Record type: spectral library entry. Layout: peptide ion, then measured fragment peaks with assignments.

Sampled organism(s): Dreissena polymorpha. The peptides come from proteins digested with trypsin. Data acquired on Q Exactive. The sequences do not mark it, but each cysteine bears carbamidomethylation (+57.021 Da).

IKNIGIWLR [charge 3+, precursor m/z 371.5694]
84.081	223	imm. K-NH3
86.097	999	imm. L/I
89.060	527	?
91.058	567	?
101.060	69	?
111.044	98	?
120.081	611	?
129.055	328	?
129.102	204	?
133.086	486	?
147.065	180	?
159.091	210	imm. W
170.060	59	?
175.119	282	y1
177.112	123	?
200.139	57	?
204.134	180	?
228.134	79	?
229.131	151	y3-NH3^2
249.123	144	?
249.674	70	?
268.978	109	?
271.176	50	y2-NH3
272.176	72	?
277.117	62	?
282.181	47	?
285.009	934	?
286.009	185	?
288.202	222	y2
299.062	87	?
303.020	83	?
317.218	52	?
355.069	858	?
413.250	111	b7^2
441.245	73	?
464.289	48	?
474.281	516	y3
526.335	89	b5
587.367	65	y4
644.392	74	y5
Certainty: 99%

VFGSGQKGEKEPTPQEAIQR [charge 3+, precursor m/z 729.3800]
171.113	94	PT-CO internal
175.119	190	y1
199.108	82	PT internal
219.149	505	a2
226.118	107	PQ internal
231.097	44	?
240.134	100	?
247.144	132	b2
272.172	106	?
373.206	44	?
386.258	85	?
412.718	68	y7-NH3^2
421.230	531	y7^2
487.300	138	y4
544.779	447	?
602.292	88	?
616.343	167	y5
690.685	74	?
696.355	68	y19^3
699.338	104	?
720.844	76	?
727.377	65	y6-NH3
744.404	198	y6
805.922	62	y14^2
824.424	43	y7-NH3
841.452	999	y7
883.427	106	?
890.431	65	b9
901.441	98	?
942.494	135	y8
961.484	67	y18-H2O^2
970.498	214	y18^2
1021.520	63	?
1030.503	73	?
1039.555	581	y9
1044.532	90	?
1048.508	73	?
1129.573	68	b11-H2O
1147.579	117	b11
1168.596	100	y10
Certainty: 99%

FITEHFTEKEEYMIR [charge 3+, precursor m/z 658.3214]
136.076	125	imm. Y
175.119	409	y1
185.092	96	?
233.165	999	a2
240.135	107	?
257.140	129	HF-CO internal
261.160	172	b2
267.109	114	EH internal
285.135	252	HF internal
288.203	315	y2
350.147	87	TEH-H2O internal
368.157	369	TEH internal
387.148	96	?
419.242	107	y3
496.275	103	?
514.300	479	?
515.224	121	TEHF internal
582.308	320	y4
587.268	101	?
673.318	102	?
678.350	206	?
711.351	368	y5
721.327	178	?
732.847	92	y11-H2O^2
741.858	358	y11^2
774.359	108	?
820.403	100	?
821.398	114	?
840.393	510	y6
847.895	89	y13-H2O^2
848.407	92	?
856.900	339	y13^2
968.491	256	y7
990.524	103	?
991.537	118	?
1034.528	98	?
1097.528	190	y8
1172.536	89	?
1198.579	579	y9
1345.648	402	y10
Certainty: 99%

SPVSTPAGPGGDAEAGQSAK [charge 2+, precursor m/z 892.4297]
129.102	153	y1-H2O
147.112	64	y1
157.097	65	a2
169.134	55	?
175.120	206	?
185.092	200	b2
204.086	101	?
213.006	238	?
266.150	281	b3-H2O
284.160	292	b3
305.181	58	y3
351.201	59	?
353.180	175	b4-H2O
371.191	66	b4
422.237	125	?
436.219	111	?
454.232	271	b5-H2O
490.262	54	y5
544.247	56	y12^2
551.284	56	b6-H2O
561.298	149	y6
656.805	182	y15^2
680.338	53	?
690.344	54	y7
719.380	136	?
720.388	211	?
761.378	225	y8
832.405	58	?
849.428	53	?
874.421	145	?
875.412	167	?
990.448	58	y11
1087.509	268	y12
1144.525	333	y13
1145.511	124	?
1215.556	134	y14
1312.615	999	y15
1354.612	49	?
1500.693	100	y17
1501.678	64	?
Certainty: 99%

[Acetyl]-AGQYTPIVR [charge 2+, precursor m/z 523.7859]
74.061	39	imm. T
75.056	67	?
84.045	69	imm. Q-NH3
84.081	131	?
86.097	999	imm. L/I
101.071	51	imm. Q
102.055	52	?
110.072	72	?
114.055	62	b1
120.081	120	?
127.087	48	?
129.066	56	?
129.102	126	?
130.087	47	?
136.076	94	imm. Y
143.118	26	?
147.113	70	?
171.077	35	b2
173.128	29	?
175.119	135	y1
186.087	159	GQ internal
188.103	57	?
199.180	64	?
201.124	36	?
260.198	34	?
276.099	28	?
288.203	37	?
299.134	36	b3
301.060	30	?
331.172	32	?
378.173	45	?
386.687	99	?
447.203	30	?
467.298	30	y4-NH3
484.325	149	y4
576.246	29	?
585.372	87	y5
603.363	34	?
748.435	178	y6
772.359	54	?
Certainty: 99%